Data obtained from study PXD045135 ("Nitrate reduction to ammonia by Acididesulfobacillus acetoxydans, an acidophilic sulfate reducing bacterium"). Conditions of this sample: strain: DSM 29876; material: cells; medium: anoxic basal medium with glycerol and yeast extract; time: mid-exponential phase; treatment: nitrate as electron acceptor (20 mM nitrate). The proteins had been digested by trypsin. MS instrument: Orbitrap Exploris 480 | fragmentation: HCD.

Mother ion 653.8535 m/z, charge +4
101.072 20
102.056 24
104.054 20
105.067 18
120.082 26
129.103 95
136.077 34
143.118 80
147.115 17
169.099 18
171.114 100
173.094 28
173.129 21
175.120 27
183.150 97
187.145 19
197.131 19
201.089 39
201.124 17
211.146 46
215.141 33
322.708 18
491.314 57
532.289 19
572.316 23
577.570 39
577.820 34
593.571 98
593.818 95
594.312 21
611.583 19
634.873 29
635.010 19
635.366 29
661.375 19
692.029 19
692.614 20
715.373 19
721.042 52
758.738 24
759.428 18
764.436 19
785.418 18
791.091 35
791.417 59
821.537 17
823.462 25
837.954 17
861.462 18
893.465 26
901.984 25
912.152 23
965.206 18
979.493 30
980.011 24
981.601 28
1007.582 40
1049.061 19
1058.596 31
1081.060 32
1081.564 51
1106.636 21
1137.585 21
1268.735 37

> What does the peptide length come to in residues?
Number of residues: 24.

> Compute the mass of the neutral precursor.
Applying (m/z − 1.00728) × 4 yields 2611.385 Da.

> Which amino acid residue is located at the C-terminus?
Arginine, R.

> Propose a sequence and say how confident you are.
GLAPLSDGVQM[Oxidation]MKPIADLDDLLKR, probable; alternatively GLAPLSDGVQMM[Oxidation]KPIADLDDLLKR, unlikely
Localization is not certain.

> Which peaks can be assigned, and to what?
imm. Q = 101.072, imm. M = 104.054, a2 = 143.118, b2 = 171.114, y1 = 175.120, y5++ = 322.708, y10-NH3++ = 577.820, y21++++ = 593.571, y21++++ iso1 = 593.818, y11++ = 634.873, y18+++ = 692.029, y19+++ = 721.042, y20+++ = 758.738, y6 = 759.428, y13++ = 764.436, y21+++ = 791.091, y14++ = 837.954, y15-NH3++ = 893.465, y15++ = 901.984, y19-CH4SO++ = 1049.061, y9 = 1058.596, y19++ = 1081.060, y19++ iso1 = 1081.564, y20++ = 1137.585, y11 = 1268.735